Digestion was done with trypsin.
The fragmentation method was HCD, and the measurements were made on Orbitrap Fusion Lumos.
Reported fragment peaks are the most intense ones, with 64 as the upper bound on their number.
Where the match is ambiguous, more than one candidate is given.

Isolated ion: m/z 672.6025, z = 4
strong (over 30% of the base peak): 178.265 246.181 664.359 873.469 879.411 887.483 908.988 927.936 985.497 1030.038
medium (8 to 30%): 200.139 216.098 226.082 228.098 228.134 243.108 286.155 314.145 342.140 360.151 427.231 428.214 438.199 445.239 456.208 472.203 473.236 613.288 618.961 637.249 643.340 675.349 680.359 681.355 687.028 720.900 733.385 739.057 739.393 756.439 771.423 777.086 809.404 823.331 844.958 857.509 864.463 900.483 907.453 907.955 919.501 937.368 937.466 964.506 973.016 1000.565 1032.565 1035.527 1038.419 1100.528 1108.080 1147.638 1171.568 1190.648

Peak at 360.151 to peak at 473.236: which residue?
The gap amounts to 113.085; the matching residue is leucine or isoleucine (L/I) at residue mass 113.084.

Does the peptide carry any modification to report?
No modification to report.

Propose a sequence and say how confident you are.
GSTNLGVNQAGFTLHSAIYAARPDVK
Est. probability: 99%

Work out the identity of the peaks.
internal-NL-CO: 200.14
internal-TN: 216.10
b3-H2O: 228.10
internal-NL: 228.13
internal-NQ: 243.11
y2: 246.18
internal-NQA: 314.15
b4-H2O: 342.14
b4: 360.15
a5: 445.24
b5-NH3: 456.21
b5: 473.24
y12++: 664.36
y19+++: 687.03
y13++: 720.90
y21+++: 739.06
y21+++ isotope: 739.39
y7: 756.44
y14++: 771.42
y15++: 844.96
y16-H2O++: 864.46
y16++: 873.47
y17++: 908.99
y8: 919.50
y18-NH3++: 964.51
y18++: 973.02
y19++: 1030.04
y21++: 1108.08
y11: 1190.65
Probable second peptide in the scan: QTIDNSQGAYQEAFDISK/3 at m/z 672.32, with y6 680.36, y7 809.40, y8 937.47, y9 1100.53, y10 1171.57